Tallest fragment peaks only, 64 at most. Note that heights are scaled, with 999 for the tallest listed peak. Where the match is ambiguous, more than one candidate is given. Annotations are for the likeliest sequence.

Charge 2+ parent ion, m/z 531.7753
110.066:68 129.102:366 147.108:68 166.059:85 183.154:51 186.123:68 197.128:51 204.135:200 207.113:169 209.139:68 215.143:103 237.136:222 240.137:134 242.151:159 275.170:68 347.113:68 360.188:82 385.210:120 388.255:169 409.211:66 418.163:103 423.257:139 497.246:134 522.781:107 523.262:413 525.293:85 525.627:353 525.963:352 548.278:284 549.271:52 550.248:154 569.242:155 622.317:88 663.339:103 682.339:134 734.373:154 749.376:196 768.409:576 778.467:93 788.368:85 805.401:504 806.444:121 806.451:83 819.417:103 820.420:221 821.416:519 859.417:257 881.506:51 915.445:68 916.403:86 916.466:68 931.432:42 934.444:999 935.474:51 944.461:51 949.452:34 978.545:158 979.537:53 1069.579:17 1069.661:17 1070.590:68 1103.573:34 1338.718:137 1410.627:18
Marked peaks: y2 +GK 204.135; y3 +A 275.170; y4 +L 388.255; y5 +C[Carbamidomethyl] 548.278; y6 +W 734.373; y7 +A 805.401; y8 +E 934.444; b6 788.368; b7 +A 859.417; y1-H2O 129.102; y2-H2O 186.123; b2-H2O 240.137; b4-H2O 497.246; precursor-NH3++ 523.262; internal LAG 242.151
Best match: KEAWC[Carbamidomethyl]LAGK - very high, 99%
Modified residues: carbamidomethylation on C5
Formula: C47H75N13O13S
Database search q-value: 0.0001
Source protein: Calicin (CCIN, F1ST87)
Residues the ladder does not order: G8-K9

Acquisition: The sample was prepared from Sus scrofa domesticus. Sample details: material: spermatozoa. The digest was prepared with trypsin. Instrument for these spectra: TripleTOF 5600.